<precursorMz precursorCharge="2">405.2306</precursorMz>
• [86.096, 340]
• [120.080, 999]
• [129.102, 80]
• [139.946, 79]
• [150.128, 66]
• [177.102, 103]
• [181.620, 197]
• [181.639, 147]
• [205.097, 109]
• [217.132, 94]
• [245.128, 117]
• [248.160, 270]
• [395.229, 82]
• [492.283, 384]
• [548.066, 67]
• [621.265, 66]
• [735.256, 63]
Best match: FGLPFTK
Est. probability: 98%
Close rivals: none found
PTMs: none | Monoisotopic mass: 808.4483 Da | Error: -2.1 ppm | Intensity explained: 79% | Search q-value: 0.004 | Peptide ends: one end was not made by the enzyme
Labelled peaks: F immonium at 120.080, y4+ at 492.283, L/I immonium at 86.096, y2+ at 248.160, int PF at 245.128, b2+ at 205.097, a2+ at 177.102, int PF-CO at 217.132, y3+ at 395.229, y1-H2O+ at 129.102

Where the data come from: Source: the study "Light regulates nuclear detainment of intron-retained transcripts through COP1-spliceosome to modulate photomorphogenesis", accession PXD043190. Source organism: Arabidopsis thaliana. Sample conditions: genotype: DCS3 overexpression (HA tag); treatment: immunoprecipitation bait DCS3 (HA tag). The digest was prepared with trypsin. Instrument and fragmentation method: Orbitrap Fusion, HCD.